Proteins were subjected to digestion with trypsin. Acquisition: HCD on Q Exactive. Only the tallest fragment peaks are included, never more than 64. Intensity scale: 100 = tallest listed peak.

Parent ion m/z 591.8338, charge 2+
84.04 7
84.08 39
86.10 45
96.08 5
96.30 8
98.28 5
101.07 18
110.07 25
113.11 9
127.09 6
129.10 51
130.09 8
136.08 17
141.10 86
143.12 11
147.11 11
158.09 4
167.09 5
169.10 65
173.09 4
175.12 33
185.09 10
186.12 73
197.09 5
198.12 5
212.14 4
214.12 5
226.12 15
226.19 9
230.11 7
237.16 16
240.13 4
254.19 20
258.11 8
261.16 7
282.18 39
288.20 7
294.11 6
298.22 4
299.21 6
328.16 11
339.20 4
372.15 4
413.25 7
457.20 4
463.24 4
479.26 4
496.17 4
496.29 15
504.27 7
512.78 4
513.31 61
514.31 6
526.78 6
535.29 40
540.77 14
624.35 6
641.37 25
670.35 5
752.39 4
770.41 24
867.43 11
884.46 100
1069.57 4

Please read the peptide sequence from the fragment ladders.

The neutral mass of the precursor (m/z 591.8338, 2+) is 1181.653 Da.

y series (read from the C-terminus; start 19.018, water plus a proton):
y1 175.12: +156.10 = R
y2 288.20: +113.08 = L/I
y4 513.31: +225.11 = possibly P + Q
y5 641.37: +128.06 = Q
y6 770.41: +129.04 = E
y7 884.46: +114.05 = N
y8 1069.57: +185.11 = K(+57.02)
The whole peptide (MH+) lies 113.09 above the last y ion, matching L/I

b series from the N-terminal end, starting value H+ (1.007):
b ion 299.21: +298.20 = residues not identified by this step
b ion 413.25: +114.04 = N
b ion 670.35: +257.10 = possibly A + W, or C(+57.02) + P, or E + Q

Combined: LK[+57.0215]NEQ[225.11]LR. These steps give only the mass of each gap. Each L may be isoleucine.

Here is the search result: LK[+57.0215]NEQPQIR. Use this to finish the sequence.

225.11: PQ, 225.111 by calculation
Its calculated mass is 1181.652 Da, and the precursor gives 1181.653.

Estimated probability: 90%
Annotation:
84.04	imm. E-18
86.10	imm. L/I
101.07	imm. Q
158.09	y1-17
175.12	y1
198.12	internal QP-28
226.12	internal QP
230.11	internal EQ-28
258.11	internal EQ
282.18	b2-17
288.20	y2
299.21	b2
339.20	internal PQI
372.15	internal NEQ
413.25	b3
496.29	y4-17
513.31	y4
526.78	y8-17^2+
535.29	y8^2+
624.35	y5-17
641.37	y5
670.35	b5
770.41	y6
867.43	y7-17
884.46	y7
1069.57	y8